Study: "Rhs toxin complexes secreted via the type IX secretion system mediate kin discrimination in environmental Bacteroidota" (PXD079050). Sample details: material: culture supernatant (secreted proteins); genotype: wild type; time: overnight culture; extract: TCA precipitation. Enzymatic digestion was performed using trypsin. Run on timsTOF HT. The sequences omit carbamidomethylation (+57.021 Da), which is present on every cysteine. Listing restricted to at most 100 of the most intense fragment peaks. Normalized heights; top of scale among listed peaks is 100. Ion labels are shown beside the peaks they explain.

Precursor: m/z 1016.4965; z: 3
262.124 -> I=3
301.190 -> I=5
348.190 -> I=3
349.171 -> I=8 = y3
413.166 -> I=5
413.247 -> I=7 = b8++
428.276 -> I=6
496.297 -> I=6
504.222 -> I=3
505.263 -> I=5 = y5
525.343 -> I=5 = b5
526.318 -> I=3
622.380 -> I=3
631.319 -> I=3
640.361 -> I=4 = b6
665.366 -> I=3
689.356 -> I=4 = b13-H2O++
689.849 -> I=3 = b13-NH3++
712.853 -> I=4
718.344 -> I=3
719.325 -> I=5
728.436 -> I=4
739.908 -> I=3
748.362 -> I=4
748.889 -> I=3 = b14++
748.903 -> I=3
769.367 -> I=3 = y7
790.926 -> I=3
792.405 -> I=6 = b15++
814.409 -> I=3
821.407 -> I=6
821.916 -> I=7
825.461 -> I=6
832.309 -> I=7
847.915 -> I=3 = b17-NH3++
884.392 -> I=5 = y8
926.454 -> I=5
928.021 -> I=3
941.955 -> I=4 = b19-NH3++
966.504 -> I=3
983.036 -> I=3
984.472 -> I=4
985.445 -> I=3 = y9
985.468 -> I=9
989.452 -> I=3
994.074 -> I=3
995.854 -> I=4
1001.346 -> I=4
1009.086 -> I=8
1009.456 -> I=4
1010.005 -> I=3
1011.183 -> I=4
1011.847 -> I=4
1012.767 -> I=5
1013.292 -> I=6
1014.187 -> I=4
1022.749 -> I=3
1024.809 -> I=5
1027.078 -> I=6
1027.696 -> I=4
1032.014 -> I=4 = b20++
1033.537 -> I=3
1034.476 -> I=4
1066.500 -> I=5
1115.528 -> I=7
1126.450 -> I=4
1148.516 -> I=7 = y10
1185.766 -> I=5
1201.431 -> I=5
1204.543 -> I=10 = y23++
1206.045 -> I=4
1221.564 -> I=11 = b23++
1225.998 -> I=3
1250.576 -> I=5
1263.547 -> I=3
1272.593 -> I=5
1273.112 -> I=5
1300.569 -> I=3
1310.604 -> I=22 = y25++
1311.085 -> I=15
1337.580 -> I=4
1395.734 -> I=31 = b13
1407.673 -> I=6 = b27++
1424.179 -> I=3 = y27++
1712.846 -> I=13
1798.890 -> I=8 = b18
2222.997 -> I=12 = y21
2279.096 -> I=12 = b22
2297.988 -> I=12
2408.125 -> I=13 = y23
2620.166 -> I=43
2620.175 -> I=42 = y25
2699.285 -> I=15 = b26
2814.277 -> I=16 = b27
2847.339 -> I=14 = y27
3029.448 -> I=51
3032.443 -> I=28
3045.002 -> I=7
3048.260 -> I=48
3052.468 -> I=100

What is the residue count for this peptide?
29 amino acid residues.

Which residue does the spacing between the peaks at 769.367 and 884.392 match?
Gap: 115.025 | Match: aspartate (D) | Residue mass: 115.027

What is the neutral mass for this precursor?
3046.468 Da; that is (m/z − 1.00728) times 3.

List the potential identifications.
VTVKPN[Deamidated]GKPVMENTSGASTYTDYTGVN[Deamidated]SK (confident, 98%)